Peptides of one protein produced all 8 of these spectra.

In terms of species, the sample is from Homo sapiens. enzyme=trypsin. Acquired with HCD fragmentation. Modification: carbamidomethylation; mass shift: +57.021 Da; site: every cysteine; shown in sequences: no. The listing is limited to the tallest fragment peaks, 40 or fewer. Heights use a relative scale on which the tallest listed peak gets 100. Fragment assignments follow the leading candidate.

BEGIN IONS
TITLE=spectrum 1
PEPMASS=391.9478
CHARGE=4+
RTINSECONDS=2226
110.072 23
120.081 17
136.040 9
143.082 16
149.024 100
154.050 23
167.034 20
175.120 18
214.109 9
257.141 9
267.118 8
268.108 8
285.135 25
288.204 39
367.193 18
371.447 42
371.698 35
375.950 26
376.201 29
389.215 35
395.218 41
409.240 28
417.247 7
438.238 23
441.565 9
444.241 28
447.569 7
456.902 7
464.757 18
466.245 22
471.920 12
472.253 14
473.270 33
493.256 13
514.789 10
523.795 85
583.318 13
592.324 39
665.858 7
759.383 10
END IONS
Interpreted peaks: y1 +R = 175.120 | y2 +L = 288.204 | y3 +E = 417.247 | y6^2 +MRI = 409.240 | y7^2 +Q = 473.270 | y8^2 +T = 523.795 | y9^2 +H = 592.324 | y9^3 = 395.218 | y10^2 +F = 665.858 | y10^3 = 444.241 | y11^3 +M[Oxidation] = 493.256 | y7-NH3^2 = 464.757 | y8-H2O^2 = 514.789 | y9-H2O^2 = 583.318 | precursor-CH4SO^4 = 375.950 | internal FH-CO = 257.141 | internal FH = 285.135 | imm. H = 110.072 | imm. F = 120.081 | precursor-CH4SO^4+i = 376.201
Sequences that fit: {"SM[Oxidation]FHTQMRIELR": "confident"}

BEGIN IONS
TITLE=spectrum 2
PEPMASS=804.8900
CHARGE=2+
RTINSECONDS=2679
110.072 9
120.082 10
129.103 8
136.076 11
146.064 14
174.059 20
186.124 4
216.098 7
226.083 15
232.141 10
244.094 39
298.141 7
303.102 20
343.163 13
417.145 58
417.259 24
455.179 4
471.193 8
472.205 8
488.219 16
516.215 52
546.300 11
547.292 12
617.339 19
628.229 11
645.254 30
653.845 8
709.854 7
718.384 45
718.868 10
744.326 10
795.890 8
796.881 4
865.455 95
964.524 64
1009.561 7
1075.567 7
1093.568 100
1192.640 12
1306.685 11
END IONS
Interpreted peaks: y2 +GR = 232.141 | y4 +GK = 417.259 | y5 +E = 546.300 | y6 +A = 617.339 | y7 +T = 718.384 | y8 +F = 865.455 | y9 +V = 964.524 | y10 +E = 1093.568 | y10^2 = 547.292 | y11 +V = 1192.640 | y12 +N = 1306.685 | y12^2 = 653.845 | b1 +[Acetyl]-M = 174.059 | b2 +E = 303.102 | b3 +N = 417.145 | b4 +V = 516.215 | b5 +E = 645.254 | b6 +V = 744.326 | y10-H2O = 1075.567 | y13-NH3^2 = 709.854 | b5-NH3 = 628.229 | a1 = 146.064 | a4 = 488.219 | precursor-H2O^2 = 795.890 | internal GK = 186.124 | internal EN-CO = 216.098 | internal EN-H2O = 226.083 | internal EN = 244.094 | internal ENV = 343.163 | internal ENVE = 472.205 | imm. F = 120.082
Sequences that fit: {"[Acetyl]-MENVEVFTAEGKGR": "confident"}

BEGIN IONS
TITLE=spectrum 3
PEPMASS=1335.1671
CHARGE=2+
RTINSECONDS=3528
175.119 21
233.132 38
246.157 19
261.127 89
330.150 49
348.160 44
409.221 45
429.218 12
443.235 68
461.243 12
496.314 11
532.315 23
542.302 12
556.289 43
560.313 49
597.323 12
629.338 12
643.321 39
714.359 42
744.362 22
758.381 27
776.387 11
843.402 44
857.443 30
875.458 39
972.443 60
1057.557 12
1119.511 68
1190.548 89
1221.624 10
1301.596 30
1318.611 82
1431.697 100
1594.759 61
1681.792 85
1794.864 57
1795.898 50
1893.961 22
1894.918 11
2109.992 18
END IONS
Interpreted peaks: y1 +R = 175.119 | y2 +A = 246.157 | y3 +Y = 409.221 | y4 +F = 556.289 | y5 +S = 643.321 | y6 +A = 714.359 | y7 +E = 843.402 | y8 +E = 972.443 | y9 +F = 1119.511 | y10 +A = 1190.548 | y11 +Q = 1318.611 | y12 +L = 1431.697 | y13 +Y = 1594.759 | y14 +S = 1681.792 | y15 +L = 1794.864 | y16 +V = 1893.961 | b2 +M[Oxidation]L = 261.127 | b3 +S = 348.160 | b4 +I = 461.243 | b5 +V = 560.313 | b7 +SE = 776.387 | b8 +V = 875.458 | y11-NH3 = 1301.596 | b3-H2O = 330.150 | b4-H2O = 443.235 | b5-CH4SO = 496.314 | b5-H2O = 542.302 | b6-H2O = 629.338 | b7-H2O = 758.381 | b8-H2O = 857.443 | b10-H2O = 1057.557 | a2 = 233.132 | a5 = 532.315
Sequences that fit: {"M[Oxidation]LSIVSEVLSYLQAFEEASFYAR": "confident"}

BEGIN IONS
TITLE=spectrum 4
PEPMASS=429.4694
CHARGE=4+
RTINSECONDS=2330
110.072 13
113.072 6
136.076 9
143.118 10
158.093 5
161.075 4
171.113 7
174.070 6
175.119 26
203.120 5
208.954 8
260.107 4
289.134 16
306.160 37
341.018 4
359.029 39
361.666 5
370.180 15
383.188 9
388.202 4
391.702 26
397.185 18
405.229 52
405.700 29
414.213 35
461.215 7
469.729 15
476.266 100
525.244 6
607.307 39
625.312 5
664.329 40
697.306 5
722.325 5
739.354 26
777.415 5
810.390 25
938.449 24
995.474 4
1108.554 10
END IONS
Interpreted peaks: y1 +R = 175.119 | y2 +M = 306.160 | y3 +V = 405.229 | y3^2 = 203.120 | y4 +A = 476.266 | y5 +M = 607.307 | y6 +G = 664.329 | y7 +L = 777.415 | b3 +LYH = 414.213 | b5 +PN = 625.312 | b6 +N = 739.354 | b6^2 = 370.180 | b7 +A = 810.390 | b7^2 = 405.700 | b8 +Q = 938.449 | b8^2 = 469.729 | b10 +LG = 1108.554 | y1-NH3 = 158.093 | y2-NH3 = 289.134 | y3-NH3 = 388.202 | b6-NH3 = 722.325 | b6-NH3^2 = 361.666 | b7-NH3^2 = 397.185 | b8-NH3^2 = 461.215 | internal LG-CO = 143.118 | internal LG = 171.113 | internal GMA = 260.107 | internal PNNAQ = 525.244 | imm. H = 110.072 | imm. Y = 136.076
Sequences that fit: {"LYHPNNAQLGMAVMR": "confident"}

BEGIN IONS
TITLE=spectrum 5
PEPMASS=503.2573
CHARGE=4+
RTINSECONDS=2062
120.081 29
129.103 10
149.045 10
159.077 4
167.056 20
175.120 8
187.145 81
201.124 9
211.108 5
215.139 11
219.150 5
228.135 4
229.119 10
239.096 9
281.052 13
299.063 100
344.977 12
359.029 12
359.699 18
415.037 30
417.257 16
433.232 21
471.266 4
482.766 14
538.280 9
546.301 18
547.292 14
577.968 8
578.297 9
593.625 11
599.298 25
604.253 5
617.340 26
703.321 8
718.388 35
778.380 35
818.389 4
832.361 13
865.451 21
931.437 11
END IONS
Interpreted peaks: y1 +R = 175.120 | y4 +GKG = 417.257 | y5 +E = 546.301 | y6 +A = 617.340 | y7 +T = 718.388 | y7^2 = 359.699 | y8 +F = 865.451 | y8^2 = 433.232 | y9^2 +V = 482.766 | y10^2 +E = 547.292 | y16^3 = 599.298 | b2 +TI = 215.139 | b7 = 818.389 | b16^3 = 593.625 | y10-H2O^2 = 538.280 | a2 = 187.145 | internal VE-CO = 201.124 | internal VE-H2O = 211.108 | internal VE = 229.119 | imm. F = 120.081
Sequences that fit: {"TIGRM[Oxidation]ENVEVFTAEGKGR": "confident"}

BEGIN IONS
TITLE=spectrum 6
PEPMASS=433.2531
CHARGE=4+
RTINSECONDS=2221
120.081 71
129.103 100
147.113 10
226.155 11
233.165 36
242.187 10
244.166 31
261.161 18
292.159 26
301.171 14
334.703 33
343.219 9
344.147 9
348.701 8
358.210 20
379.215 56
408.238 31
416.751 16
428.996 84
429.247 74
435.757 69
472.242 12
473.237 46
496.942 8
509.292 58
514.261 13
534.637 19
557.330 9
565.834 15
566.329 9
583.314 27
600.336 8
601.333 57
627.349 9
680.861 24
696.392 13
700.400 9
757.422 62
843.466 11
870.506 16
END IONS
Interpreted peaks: y1 +K = 147.113 | y2 +P = 244.166 | y3 +N = 358.210 | y4 +D = 473.237 | y5 +K = 601.333 | y5^2 = 301.171 | y6 +V = 700.400 | y7 +G = 757.422 | y7^2 = 379.215 | y8 +L = 870.506 | y8^2 = 435.757 | y9^2 +F = 509.292 | y10^2 +L = 565.834 | y12^2 +DD = 680.861 | y13^3 +K = 496.942 | y14^3 +L = 534.637 | b2 +KL = 242.187 | b5 +KDD = 600.336 | y1-H2O = 129.103 | y2-H2O = 226.155 | b5-NH3 = 583.314 | b5-NH3^2 = 292.159 | b6-NH3 = 696.392 | b6-NH3^2 = 348.701 | b7-NH3 = 843.466 | precursor-NH3^4 = 428.996 | internal LF-CO = 233.165 | internal LF = 261.161 | internal DDL = 344.147 | internal LKDD = 472.242 | imm. F = 120.081 | precursor-NH3^4+i = 429.247
Sequences that fit: {"KLKDDLFLGVKDNPK": "confident"}

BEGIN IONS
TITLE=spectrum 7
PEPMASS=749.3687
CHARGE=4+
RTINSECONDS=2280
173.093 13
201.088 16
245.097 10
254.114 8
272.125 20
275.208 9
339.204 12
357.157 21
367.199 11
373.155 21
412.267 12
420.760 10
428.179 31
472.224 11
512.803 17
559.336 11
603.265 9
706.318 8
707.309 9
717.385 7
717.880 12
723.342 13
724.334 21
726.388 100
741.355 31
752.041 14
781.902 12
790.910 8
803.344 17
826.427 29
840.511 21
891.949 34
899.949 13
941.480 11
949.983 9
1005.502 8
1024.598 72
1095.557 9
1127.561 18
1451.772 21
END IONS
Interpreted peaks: y2 +KK = 275.208 | y3 +H = 412.267 | y4 +F = 559.336 | y7 +PAL = 840.511 | y7^2 = 420.760 | y9 +PS = 1024.598 | y9^2 = 512.803 | y13 = 1451.772 | y13^2 = 726.388 | y14^2 +E = 790.910 | y15^2 +A = 826.427 | y16^2 +M = 891.949 | y17^2 +V = 941.480 | y20^2 +PM[Oxidation]Q = 1127.561 | y20^3 = 752.041 | b2 +EA = 201.088 | b3 +A = 272.125 | b7 = 741.355 | y13-H2O^2 = 717.385 | y13-NH3^2 = 717.880 | y14-H2O^2 = 781.902 | y20-CH4SO^2 = 1095.557 | b3-H2O = 254.114 | b4-H2O = 367.199 | b7-H2O = 723.342 | b7-NH3 = 724.334 | a2 = 173.093 | internal PM[Oxidation] = 245.097 | internal QPM[Oxidation] = 373.155 | internal EPSN = 428.179 | internal PM[Oxidation]QV = 472.224 | internal PM[Oxidation]QVM = 603.265
Sequences that fit: {"EAALNNQPM[Oxidation]QVMAEPSNEPSPALFHKK": "probable"}

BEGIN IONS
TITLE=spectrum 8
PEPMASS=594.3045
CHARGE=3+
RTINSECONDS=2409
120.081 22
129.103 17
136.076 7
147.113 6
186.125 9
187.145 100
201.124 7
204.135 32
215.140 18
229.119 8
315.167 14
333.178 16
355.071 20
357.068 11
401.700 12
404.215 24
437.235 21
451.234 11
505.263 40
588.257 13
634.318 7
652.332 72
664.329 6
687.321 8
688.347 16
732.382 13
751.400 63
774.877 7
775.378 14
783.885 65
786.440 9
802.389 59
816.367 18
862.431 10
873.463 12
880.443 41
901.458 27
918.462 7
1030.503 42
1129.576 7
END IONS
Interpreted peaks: y1 +K = 147.113 | y2 +G = 204.135 | y3 +E = 333.178 | y4 +A = 404.215 | y5 +T = 505.263 | y6 +F = 652.332 | y7 +V = 751.400 | y8 +E = 880.443 | y14^2 = 783.885 | b2 +TI = 215.140 | b6 = 688.347 | b7 +N = 802.389 | b7^2 = 401.700 | b8 +V = 901.458 | b8^2 = 451.234 | b9 +E = 1030.503 | b10 +V = 1129.576 | y1-H2O = 129.103 | y2-H2O = 186.125 | y3-H2O = 315.167 | y6-H2O = 634.318 | y8-H2O = 862.431 | y14-H2O^2 = 774.877 | y14-NH3^2 = 775.378 | a2 = 187.145 | a8 = 873.463 | internal VE-CO = 201.124 | internal VE = 229.119 | imm. F = 120.081
Sequences that fit: {"TIGRMENVEVFTAEGK": "confident"}

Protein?
Histone-lysine N-methyltransferase SMYD1 (SMYD1, Q8NB12).

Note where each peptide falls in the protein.
TIGRMENVEVFTAEGK (2-17), TIGRMENVEVFTAEGKGR (2-19), MENVEVFTAEGKGR (6-19), SMFHTQMRIELR (226-237), KLKDDLFLGVKDNPK (282-296), MLSIVSEVLSYLQAFEEASFYAR (353-375), LYHPNNAQLGMAVMR (384-398), EAALNNQPMQVMAEPSNEPSPALFHKK (463-489).

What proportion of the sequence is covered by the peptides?
110/490 residues (22%).